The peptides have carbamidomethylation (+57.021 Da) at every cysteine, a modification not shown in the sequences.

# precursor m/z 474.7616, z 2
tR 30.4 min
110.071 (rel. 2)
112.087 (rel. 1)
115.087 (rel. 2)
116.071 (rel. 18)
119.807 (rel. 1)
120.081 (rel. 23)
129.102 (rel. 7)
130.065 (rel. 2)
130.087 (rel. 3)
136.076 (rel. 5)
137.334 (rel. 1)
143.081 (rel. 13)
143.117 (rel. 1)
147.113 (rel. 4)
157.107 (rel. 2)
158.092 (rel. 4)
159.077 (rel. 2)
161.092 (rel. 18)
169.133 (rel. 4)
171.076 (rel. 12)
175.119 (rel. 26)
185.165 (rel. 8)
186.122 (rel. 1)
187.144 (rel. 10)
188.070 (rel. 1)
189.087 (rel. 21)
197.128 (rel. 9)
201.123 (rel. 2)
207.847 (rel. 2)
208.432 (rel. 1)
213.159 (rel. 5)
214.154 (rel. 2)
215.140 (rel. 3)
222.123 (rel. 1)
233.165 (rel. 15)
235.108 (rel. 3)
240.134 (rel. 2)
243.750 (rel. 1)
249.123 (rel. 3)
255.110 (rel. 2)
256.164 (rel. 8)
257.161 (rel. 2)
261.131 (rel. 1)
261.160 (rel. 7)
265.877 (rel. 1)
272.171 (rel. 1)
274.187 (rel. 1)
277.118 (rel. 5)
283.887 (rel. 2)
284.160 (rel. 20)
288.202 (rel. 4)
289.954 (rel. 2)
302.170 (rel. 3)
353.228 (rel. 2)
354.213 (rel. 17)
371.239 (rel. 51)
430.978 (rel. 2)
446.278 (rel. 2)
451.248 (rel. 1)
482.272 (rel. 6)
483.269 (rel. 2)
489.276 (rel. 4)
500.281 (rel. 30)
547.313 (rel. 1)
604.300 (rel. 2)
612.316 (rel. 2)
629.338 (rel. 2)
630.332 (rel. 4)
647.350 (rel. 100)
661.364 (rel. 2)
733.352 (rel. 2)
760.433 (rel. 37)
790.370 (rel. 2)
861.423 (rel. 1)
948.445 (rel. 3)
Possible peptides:
  STIFEPVR: weak
  STLFEPVR: weak
I/L variants: identical fragment masses.
Observed mass: 947.509 Da
Annotation, assuming the first:
647.350,y5
371.239,y3
760.433,y6
500.281,y4
175.119,y1
120.081,immonium F
189.087,b2
284.160,b3-H2O
161.092,a2
354.213,y3-NH3
233.165,int. IF-CO
171.076,b2-H2O
187.144,int. TI-CO
197.128,int. PV
261.160,int. IF
482.272,y4-H2O
277.118,int. FE
169.133,int. PV-CO
158.092,y1-NH3
215.140,int. TI
249.123,int. FE-CO
302.170,b3
257.161,y2-NH3
629.338,y5-H2O
353.228,y3-H2O
157.107,y1-H2O
274.187,y2
112.087,immonium R-NH3

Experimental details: The enzyme used for digestion was trypsin. The mass spectrometer used was Q Exactive, with HCD as the fragmentation method.